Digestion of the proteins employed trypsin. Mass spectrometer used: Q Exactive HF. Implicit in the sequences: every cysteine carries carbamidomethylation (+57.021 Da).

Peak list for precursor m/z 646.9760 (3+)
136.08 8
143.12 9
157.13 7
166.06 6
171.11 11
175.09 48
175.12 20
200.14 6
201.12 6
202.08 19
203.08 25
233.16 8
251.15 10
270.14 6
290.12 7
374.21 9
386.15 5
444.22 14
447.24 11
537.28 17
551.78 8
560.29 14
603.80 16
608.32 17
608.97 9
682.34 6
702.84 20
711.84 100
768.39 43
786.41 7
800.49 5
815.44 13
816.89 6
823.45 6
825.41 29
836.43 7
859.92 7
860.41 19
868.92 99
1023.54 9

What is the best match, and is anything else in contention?
AMSNIESSPEGFNMLRR, confident

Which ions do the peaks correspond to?
175.09 -> a_2, 175.12 -> y_1, 202.08 -> SN internal, 203.08 -> b_2, 290.12 -> b_3, 386.15 -> b_4-H2O, 447.24 -> y_7²⁺, 551.78 -> y_9-NH3²⁺, 560.29 -> y_9²⁺, 603.80 -> y_10²⁺, 702.84 -> y_12-H2O²⁺, 711.84 -> y_12²⁺, 768.39 -> y_13²⁺, 816.89 -> y_14-NH3²⁺, 825.41 -> y_14²⁺, 859.92 -> y_15-H2O²⁺, 860.41 -> y_15-NH3²⁺, 868.92 -> y_15²⁺

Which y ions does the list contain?
y1, y7, y9, y10, y12, y13, y14 and y15.

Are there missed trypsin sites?
The number of missed sites is 1: after R16.